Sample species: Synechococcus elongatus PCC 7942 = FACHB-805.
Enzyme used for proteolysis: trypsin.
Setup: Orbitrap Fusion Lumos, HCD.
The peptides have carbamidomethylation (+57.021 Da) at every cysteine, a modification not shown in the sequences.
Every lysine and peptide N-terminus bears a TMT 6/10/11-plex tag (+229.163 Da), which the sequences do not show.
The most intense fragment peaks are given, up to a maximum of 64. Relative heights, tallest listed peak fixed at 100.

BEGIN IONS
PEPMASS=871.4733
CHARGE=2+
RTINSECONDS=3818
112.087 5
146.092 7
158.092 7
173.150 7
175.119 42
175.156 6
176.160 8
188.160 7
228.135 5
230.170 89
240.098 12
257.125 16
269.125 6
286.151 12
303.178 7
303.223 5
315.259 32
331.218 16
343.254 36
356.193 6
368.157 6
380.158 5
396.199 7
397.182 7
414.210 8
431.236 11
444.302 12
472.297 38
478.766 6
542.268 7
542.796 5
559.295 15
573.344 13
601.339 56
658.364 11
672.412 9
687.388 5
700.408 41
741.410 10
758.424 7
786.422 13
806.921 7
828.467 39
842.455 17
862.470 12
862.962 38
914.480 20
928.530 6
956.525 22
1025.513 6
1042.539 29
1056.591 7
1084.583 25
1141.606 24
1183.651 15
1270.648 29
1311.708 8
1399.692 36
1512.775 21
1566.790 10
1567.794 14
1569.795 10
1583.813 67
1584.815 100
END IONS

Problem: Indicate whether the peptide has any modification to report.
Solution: No modifications to list.

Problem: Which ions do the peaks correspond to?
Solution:
imm R-NH3: 112.087
y1-NH3+: 158.092
y1+: 175.119
internal-VQ: 228.135
intact tag: 230.170
internal-QQ: 257.125
y2-NH3+: 286.151
y2+: 303.178
a1+: 315.259
b1+: 343.254
internal-VQQ: 356.193
y3-NH3+: 414.210
y3+: 431.236
a2+: 444.302
b2+: 472.297
y4-NH3+: 542.268
y4+: 559.295
a3+: 573.344
b3+: 601.339
y5+: 658.364
a4+: 672.412
b4+: 700.408
y6+: 786.422
b5+: 828.467
precursor-H2O++: 862.470
precursor-NH3++: 862.962
y7+: 914.480
a6+: 928.530
b6+: 956.525
y8-NH3+: 1025.513
y8+: 1042.539
a7+: 1056.591
b7+: 1084.583
y9+: 1141.606
b8+: 1183.651
y10+: 1270.648
b9+: 1311.708
y11+: 1399.692

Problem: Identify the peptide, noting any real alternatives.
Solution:
* LEEVQQQVQQQR: 99%

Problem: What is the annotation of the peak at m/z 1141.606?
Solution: m/z 1141.606 is due to y9+, that is, the last 9 residues (VQQQVQQQR), charge 1+.